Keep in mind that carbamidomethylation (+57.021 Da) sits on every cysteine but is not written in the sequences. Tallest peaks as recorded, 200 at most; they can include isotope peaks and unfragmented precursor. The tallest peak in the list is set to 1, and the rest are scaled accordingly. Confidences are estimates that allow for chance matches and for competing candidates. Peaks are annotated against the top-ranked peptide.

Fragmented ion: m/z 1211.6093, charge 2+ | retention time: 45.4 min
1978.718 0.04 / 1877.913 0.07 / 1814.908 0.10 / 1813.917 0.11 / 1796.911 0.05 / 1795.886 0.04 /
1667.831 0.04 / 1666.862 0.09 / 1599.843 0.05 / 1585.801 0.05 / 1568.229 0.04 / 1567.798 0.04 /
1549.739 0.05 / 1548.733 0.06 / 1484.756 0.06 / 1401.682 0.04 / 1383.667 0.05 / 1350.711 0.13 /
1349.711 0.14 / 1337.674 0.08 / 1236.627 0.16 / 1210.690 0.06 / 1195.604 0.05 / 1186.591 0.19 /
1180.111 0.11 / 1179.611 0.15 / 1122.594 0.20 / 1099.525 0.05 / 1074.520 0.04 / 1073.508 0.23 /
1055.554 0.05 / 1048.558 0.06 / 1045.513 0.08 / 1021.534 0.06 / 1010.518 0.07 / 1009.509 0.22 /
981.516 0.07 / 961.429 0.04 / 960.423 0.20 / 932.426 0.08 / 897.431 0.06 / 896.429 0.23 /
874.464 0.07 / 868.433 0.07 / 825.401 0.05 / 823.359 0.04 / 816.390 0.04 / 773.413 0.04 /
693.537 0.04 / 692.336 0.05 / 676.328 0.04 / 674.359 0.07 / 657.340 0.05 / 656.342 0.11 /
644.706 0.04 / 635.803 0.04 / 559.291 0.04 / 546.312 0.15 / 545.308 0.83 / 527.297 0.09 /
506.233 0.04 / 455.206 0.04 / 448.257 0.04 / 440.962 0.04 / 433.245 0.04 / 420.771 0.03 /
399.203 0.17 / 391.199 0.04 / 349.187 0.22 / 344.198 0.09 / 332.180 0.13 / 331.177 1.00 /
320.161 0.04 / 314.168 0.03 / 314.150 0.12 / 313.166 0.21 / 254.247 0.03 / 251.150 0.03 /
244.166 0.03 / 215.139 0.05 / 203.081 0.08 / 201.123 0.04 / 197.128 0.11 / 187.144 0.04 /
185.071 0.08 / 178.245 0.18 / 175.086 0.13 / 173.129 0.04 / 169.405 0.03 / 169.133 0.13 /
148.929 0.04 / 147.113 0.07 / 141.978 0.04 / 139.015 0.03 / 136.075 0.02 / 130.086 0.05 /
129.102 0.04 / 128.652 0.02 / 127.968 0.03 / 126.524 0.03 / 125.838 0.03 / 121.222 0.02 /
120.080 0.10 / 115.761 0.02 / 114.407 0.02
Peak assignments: y_1 at 147.113, y_2 at 349.187, y_3 at 448.257, y_4 at 545.308, y_6 at 773.413, y_7 at 874.464, y_8 at 1021.534, y_10 at 1179.611, y_11 at 1236.627, y_12 at 1349.711, y_14 at 1599.843, b_2 at 215.139, b_4 at 433.245, b_7 at 676.328, b_8 at 823.359, b_9 at 960.423, b_10 at 1073.508, b_11 at 1186.591, b_14 at 1401.682, b_16 2+ at 825.401, b_18 at 1877.913, y_1-H2O at 129.102, y_1-NH3 at 130.086, y_2-H2O at 331.177, y_4-H2O at 527.297, y_5-H2O at 656.342, b_2-H2O at 197.128, b_3-H2O at 344.198, b_9-CH4SO at 896.429, b_10-CH4SO at 1009.509, b_11-CH4SO at 1122.594, b_14-H2O at 1383.667, b_14-H2O 2+ at 692.336, b_15-CH4SO at 1484.756, b_16-CH4SO at 1585.801, b_16-H2O 2+ at 816.390, b_18-CH4SO at 1813.917, a_2 at 187.144, a_9 at 932.426, a_10 at 1045.513, internal-TV-CO at 173.129, internal-TV at 201.123, internal-HI at 251.150, internal-TFA at 320.161, internal-TFAA at 391.199, internal-PVW[Oxidation] at 399.203, internal-GM[Oxidation]HI at 455.206, immonium F at 120.080, y_2-H2O isotope at 332.180, y_4 isotope at 546.312, y_5-H2O isotope at 657.340, b_9-CH4SO isotope at 897.431, b_9 isotope at 961.429, b_10-CH4SO isotope at 1010.518, b_10 isotope at 1074.520, y_12 isotope at 1350.711, b_18-CH4SO isotope at 1814.908
Candidate sequences:
* ITFAADGM[Oxidation]HIIGSAFTVEPVW[Oxidation]K (likely)
Precursor neutral mass: 2421.204 Da

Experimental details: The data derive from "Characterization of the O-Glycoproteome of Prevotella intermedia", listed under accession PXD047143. Source organism: Prevotella intermedia ATCC 25611 = DSM 20706. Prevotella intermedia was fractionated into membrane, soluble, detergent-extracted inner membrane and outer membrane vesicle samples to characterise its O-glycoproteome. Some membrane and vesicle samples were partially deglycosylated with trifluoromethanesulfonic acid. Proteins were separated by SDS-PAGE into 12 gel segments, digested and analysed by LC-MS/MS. Recorded for this sample: strain: ATCC 25611. The digesting enzyme was trypsin. Instrument of acquisition: Orbitrap Fusion Lumos.